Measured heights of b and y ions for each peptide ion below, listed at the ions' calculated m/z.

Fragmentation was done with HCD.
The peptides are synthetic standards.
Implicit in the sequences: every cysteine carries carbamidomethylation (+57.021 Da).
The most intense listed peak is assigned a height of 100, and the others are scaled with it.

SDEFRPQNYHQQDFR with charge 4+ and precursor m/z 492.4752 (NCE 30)
175.119 10 y1
203.066 36 b2
322.187 100 y2
332.109 2 b3
347.169 2 y5(2+)
415.699 10 y6(2+)
437.214 7 y3
496.908 8 y11(3+)
497.230 10 y7(2+)
545.931 40 y12(3+)
554.252 2 y8(2+)
565.273 18 y4
588.945 62 y13(3+)
618.281 2 y9(2+)
627.287 37 y14(3+)
666.808 10 y10(2+)
693.331 34 y5
818.392 2 y12(2+)
830.390 13 y6
1107.497 2 y8

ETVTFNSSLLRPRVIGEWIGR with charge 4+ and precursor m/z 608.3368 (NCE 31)
175.119 2 y1
231.098 4 b2
531.304 2 y4
551.330 1 y14(3+)
580.341 8 y15(3+)
591.841 2 y10(2+)
618.355 48 y16(3+)
660.346 1 y5
667.378 74 y17(3+)
669.891 1 y11(2+)
696.041 4 b18(3+)
701.060 100 y18(3+)
717.368 1 y6
734.083 43 y19(3+)
767.766 4 y20(3+)
830.452 1 y7
927.029 1 y16(2+)
929.520 1 y8

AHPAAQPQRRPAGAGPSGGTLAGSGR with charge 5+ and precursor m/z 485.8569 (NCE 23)
175.119 1 y1
209.103 12 b2
224.119 4 y5(2+)
232.140 2 y2
280.661 6 y6(2+)
319.172 6 y3
331.185 1 y7(2+)
376.194 59 y4
377.193 11 b4
447.231 62 y5
448.230 14 b5
479.254 2 b9(2+)
489.596 3 b15(3+)
550.957 4 b17(3+)
560.315 8 y6
569.964 5 b18(3+)
588.972 24 b19(3+)
608.307 9 y15(2+)
617.330 24 y20(3+)
622.654 100 b20(3+)
660.349 25 b21(3+)
661.363 6 y7
933.478 2 b20(2+)

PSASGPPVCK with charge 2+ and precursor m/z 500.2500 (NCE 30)
147.113 21 y1
185.092 46 b2
256.129 20 b3
307.143 32 y2
343.161 9 b4
503.265 13 y4
600.317 39 y5
657.339 48 y6
693.357 15 b8
744.371 56 y7
815.408 65 y8
902.440 100 y9

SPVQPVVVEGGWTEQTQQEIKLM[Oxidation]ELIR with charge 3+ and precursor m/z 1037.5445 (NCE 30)
175.119 36 y1
185.092 36 b2
284.160 49 b3
288.203 4 y2
412.219 87 b4
530.330 5 y4
707.409 7 b7
790.449 17 y6
806.477 6 b8
918.544 25 y7
938.496 5 y15(2+)
1060.046 7 y17(2+)
1088.557 23 y18(2+)
1153.078 21 y19(2+)
1202.612 18 y20(2+)
1252.147 17 y21(2+)
1350.207 100 y23(2+)

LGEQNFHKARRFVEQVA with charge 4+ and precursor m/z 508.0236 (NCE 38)
171.113 36 b2
189.123 25 y2
300.155 6 b3
317.182 5 y3
428.214 5 b4
502.785 2 y8(2+)
538.304 7 y9(2+)
571.638 20 b14(3+)
577.313 27 y14(3+)
602.352 16 y10(2+)
614.324 14 b15(3+)
639.334 6 y16(3+)
670.881 30 y11(2+)
744.415 30 y12(2+)
801.437 90 y13(2+)
856.953 62 b14(2+)
865.466 100 y14(2+)
920.982 10 b15(2+)

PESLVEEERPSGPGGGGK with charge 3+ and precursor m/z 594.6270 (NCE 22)
147.113 3 y1
227.103 39 b2
314.135 7 b3
357.182 1 y9(2+)
427.219 6 b4
435.233 3 y10(2+)
499.754 16 y11(2+)
526.287 6 b5
535.262 6 b9(2+)
564.276 7 y12(2+)
627.304 2 b11(2+)
628.797 27 y13(2+)
655.330 3 b6
678.331 29 y14(2+)
713.358 4 y9
732.852 2 b14(2+)
734.873 15 y15(2+)
778.389 100 y16(2+)
784.372 6 b7
842.910 22 y17(2+)

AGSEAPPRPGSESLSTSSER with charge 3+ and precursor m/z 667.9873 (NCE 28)
129.066 1 b2
175.119 1 y1
216.098 2 b3
333.656 1 y6(2+)
345.140 5 b4
391.194 1 y3
416.178 6 b5
478.226 1 y4
513.230 1 b6
568.770 1 b12(2+)
579.273 2 y5
612.286 1 b13(2+)
618.789 1 y12(2+)
666.305 6 y6
668.828 1 b14(2+)
696.839 1 y13(2+)
712.344 1 b15(2+)
745.366 7 y14(2+)
766.384 1 b8
779.389 1 y7
793.892 100 y15(2+)
829.411 27 y16(2+)
866.421 1 y8
893.932 5 y17(2+)
937.448 2 y18(2+)
965.959 1 y19(2+)
1136.533 1 b12
1223.565 1 b13
1236.570 1 y12

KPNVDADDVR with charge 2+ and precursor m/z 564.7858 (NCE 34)
175.119 8 y1
226.155 7 b2
274.187 100 y2
340.198 2 b3
389.214 8 y3
439.266 3 b4
500.738 17 y9(2+)
504.241 2 y4
554.293 3 b5
575.278 15 y5
625.330 1 b6
690.305 17 y6
740.357 3 b7
789.374 13 y7
855.384 26 b8
903.417 22 y8
954.453 1 b9
1000.469 41 y9